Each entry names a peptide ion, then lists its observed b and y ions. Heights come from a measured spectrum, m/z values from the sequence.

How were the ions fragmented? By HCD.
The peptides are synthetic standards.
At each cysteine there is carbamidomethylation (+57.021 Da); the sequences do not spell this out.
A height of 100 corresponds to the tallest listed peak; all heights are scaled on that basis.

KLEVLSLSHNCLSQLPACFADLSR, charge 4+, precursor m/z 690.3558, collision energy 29
175.119 (8) <y1>
242.186 (4) <b2>
262.151 (7) <y2>
354.687 (4) <y6++>
371.229 (4) <b3>
375.235 (21) <y3>
427.892 (3) <b11+++>
434.703 (13) <y7++>
470.297 (4) <b4>
490.262 (30) <y4>
494.598 (5) <b13+++>
518.748 (87) <y9++>
561.299 (56) <y5>
574.978 (3) <b15+++>
575.290 (8) <y10++>
583.381 (8) <b5>
607.329 (2) <b16+++>
641.335 (34) <b11++>
670.413 (2) <b6>
697.877 (37) <b12++>
708.367 (60) <y6>
733.375 (12) <b19+++>
741.393 (33) <b13++>
783.497 (2) <b7>
805.422 (88) <b14++>
861.964 (70) <b15++>
868.398 (56) <y7>
910.490 (4) <b16++>
939.435 (34) <y8>
946.009 (10) <b17++>
1026.024 (5) <b18++>
1036.488 (100) <y9>
1149.572 (3) <y10>
1481.778 (2) <b13>
1722.921 (2) <b15>

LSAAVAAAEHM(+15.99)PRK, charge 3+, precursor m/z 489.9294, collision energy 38
147.113 (17) <y1>
201.123 (100) <b2>
303.214 (4) <y2>
342.684 (29) <y5++>
343.198 (17) <b4>
400.267 (94) <y3>
407.205 (12) <y6++>
442.724 (40) <y7++>
478.243 (60) <y8++>
513.761 (96) <y9++>
534.761 (6) <b11++>
547.302 (44) <y4>
563.295 (44) <y10++>
598.814 (23) <y11++>
634.332 (21) <y12++>
677.848 (15) <y13++>
684.361 (56) <y5>
813.404 (31) <y6>
884.441 (46) <y7>
955.478 (48) <y8>
1026.515 (58) <y9>
1125.583 (8) <y10>

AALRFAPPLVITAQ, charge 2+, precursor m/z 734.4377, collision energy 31
147.076 (65) <y1>
218.114 (48) <y2>
319.161 (27) <y3>
364.216 (19) <b7++>
412.267 (4) <b4>
412.742 (41) <b8++>
432.245 (16) <y4>
469.285 (57) <b9++>
518.819 (87) <b10++>
559.335 (4) <b5>
575.361 (13) <b11++>
625.885 (20) <b12++>
630.372 (52) <b6>
661.403 (2) <b13++>
727.425 (7) <b7>
838.503 (17) <y8>
937.562 (95) <b9>
1036.630 (100) <b10>
1149.714 (47) <b11>
1250.762 (17) <b12>
1321.799 (12) <b13>

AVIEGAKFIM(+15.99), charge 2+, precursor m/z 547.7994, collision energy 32
166.053 (36) <y1>
171.113 (58) <b2>
279.137 (11) <y2>
284.197 (17) <b3>
413.239 (4) <b4>
426.206 (10) <y3>
462.747 (7) <y8++>
554.301 (16) <y4>
625.338 (9) <y5>
669.393 (2) <b7>
682.359 (100) <y6>
811.402 (70) <y7>
816.461 (10) <b8>
924.486 (39) <y8>
929.545 (5) <b9>

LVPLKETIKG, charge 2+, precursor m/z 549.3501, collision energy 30
204.134 (4) <y2>
213.160 (10) <b2>
418.266 (1) <y4>
443.274 (100) <y8++>
492.808 (3) <y9++>
547.309 (2) <y5>
675.404 (5) <y6>
788.488 (2) <y7>
885.540 (29) <y8>

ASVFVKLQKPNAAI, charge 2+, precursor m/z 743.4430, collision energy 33
132.102 (6) <y1>
159.076 (24) <b2>
203.139 (10) <y2>
258.145 (78) <b3>
388.219 (6) <y4>
405.213 (100) <b4>
485.272 (94) <y5>
491.806 (24) <y9++>
504.282 (33) <b5>
541.340 (14) <y10++>
549.837 (6) <b10++>
606.859 (4) <b11++>
613.367 (61) <y6>
614.874 (27) <y11++>
632.377 (8) <b6>
642.377 (8) <b12++>
664.408 (20) <y12++>
677.896 (8) <b13++>
707.924 (4) <y13++>
741.425 (31) <y7>
745.461 (47) <b7>
854.509 (57) <y8>
873.519 (31) <b8>
982.604 (98) <y9>
1001.614 (10) <b9>
1081.673 (43) <y10>
1098.667 (10) <b10>
1212.710 (4) <b11>
1228.741 (20) <y11>

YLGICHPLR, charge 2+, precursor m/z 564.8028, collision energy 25
175.119 (6) <y1>
277.155 (31) <b2>
288.203 (1) <y2>
334.176 (26) <b3>
341.676 (4) <y5++>
385.256 (26) <y3>
398.218 (5) <y6++>
426.729 (89) <y7++>
447.260 (6) <b4>
483.271 (37) <y8++>
522.315 (19) <y4>
607.291 (3) <b5>
682.345 (52) <y5>
744.350 (12) <b6>
795.429 (7) <y6>
852.451 (100) <y7>
954.487 (3) <b8>
965.535 (5) <y8>

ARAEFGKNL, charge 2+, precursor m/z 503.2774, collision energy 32
132.102 (7) <y1>
246.145 (17) <y2>
299.183 (2) <b3>
374.240 (3) <y3>
380.709 (10) <b7++>
389.708 (3) <y7++>
428.225 (26) <b4>
431.261 (1) <y4>
437.730 (57) <b8++>
575.294 (22) <b5>
578.330 (2) <y5>
632.315 (69) <b6>
760.410 (100) <b7>
778.409 (2) <y7>
874.453 (4) <b8>

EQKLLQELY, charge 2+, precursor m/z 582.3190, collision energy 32
182.081 (100) <y1>
258.108 (28) <b2>
295.165 (34) <y2>
370.719 (2) <b6++>
386.203 (4) <b3>
424.208 (2) <y3>
435.240 (7) <b7++>
499.287 (13) <b4>
552.266 (2) <y4>
612.372 (23) <b5>
740.430 (6) <b6>
869.473 (18) <b7>
906.529 (6) <y7>
982.557 (3) <b8>

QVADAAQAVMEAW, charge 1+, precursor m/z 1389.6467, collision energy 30
205.097 (7) <y1>
228.134 (21) <b2>
276.134 (8) <y2>
299.171 (54) <b3>
405.177 (3) <y3>
414.198 (30) <b4>
485.235 (56) <b5>
536.217 (5) <y4>
556.273 (98) <b6>
684.331 (61) <b7>
755.368 (100) <b8>
854.437 (48) <b9>
985.477 (13) <b10>
1114.520 (8) <b11>
1185.557 (5) <b12>

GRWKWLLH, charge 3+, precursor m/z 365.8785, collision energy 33
156.077 (100) <y1>
214.130 (36) <b2>
269.161 (26) <y2>
284.666 (3) <y4++>
357.695 (5) <b5++>
382.245 (10) <y3>
400.209 (4) <b3>
414.237 (2) <b6++>
528.304 (22) <b4>
568.324 (4) <y4>
714.383 (1) <b5>

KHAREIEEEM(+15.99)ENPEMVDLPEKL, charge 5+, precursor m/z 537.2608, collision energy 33
132.102 (10) <y1>
243.650 (46) <y4++>
260.197 (40) <y2>
266.161 (2) <b2>
300.192 (2) <y5++>
374.856 (1) <b9+++>
389.239 (11) <y3>
423.868 (3) <b10+++>
432.738 (3) <b7++>
466.882 (3) <b11+++>
486.292 (100) <y4>
497.259 (9) <b8++>
504.896 (11) <b12+++>
537.281 (20) <y9++>
561.781 (23) <b9++>
585.807 (5) <y10++>
599.376 (7) <y5>
635.298 (22) <b10++>
699.820 (17) <b11++>
714.403 (9) <y6>
756.841 (62) <b12++>
805.367 (3) <b13++>
813.472 (2) <y7>
864.469 (3) <b7>
869.889 (27) <b14++>
935.409 (7) <b15++>
944.512 (3) <y8>
993.511 (3) <b8>
1073.555 (1) <y9>
1122.554 (3) <b9>

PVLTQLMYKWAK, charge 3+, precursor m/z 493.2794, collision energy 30
147.113 (21) <y1>
197.128 (65) <b2>
218.150 (13) <y2>
310.213 (18) <b3>
348.197 (7) <y5++>
404.229 (38) <y3>
411.260 (13) <b4>
413.718 (9) <y6++>
470.260 (7) <y7++>
532.324 (26) <y4>
534.289 (17) <y8++>
539.319 (40) <b5>
584.813 (57) <y9++>
630.844 (1) <b10++>
641.355 (100) <y10++>
652.403 (26) <b6>
690.889 (42) <y11++>
695.388 (74) <y5>
783.443 (2) <b7>
826.428 (65) <y6>
939.512 (44) <y7>
946.507 (1) <b8>
1067.571 (17) <y8>
1168.618 (15) <y9>

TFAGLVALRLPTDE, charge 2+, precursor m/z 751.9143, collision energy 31
148.060 (9) <y1>
249.123 (50) <b2>
263.087 (10) <y2>
320.160 (15) <b3>
364.135 (3) <y3>
377.182 (18) <b4>
461.188 (33) <y4>
490.266 (15) <b5>
574.272 (12) <y5>
589.334 (8) <b6>
660.372 (4) <b7>
730.373 (29) <y6>
843.457 (39) <y7>
914.494 (100) <y8>
929.557 (22) <b9>
1013.563 (89) <y9>
1042.641 (22) <b10>
1126.647 (12) <y10>
1183.668 (38) <y11>
1254.705 (42) <y12>
1401.774 (3) <y13>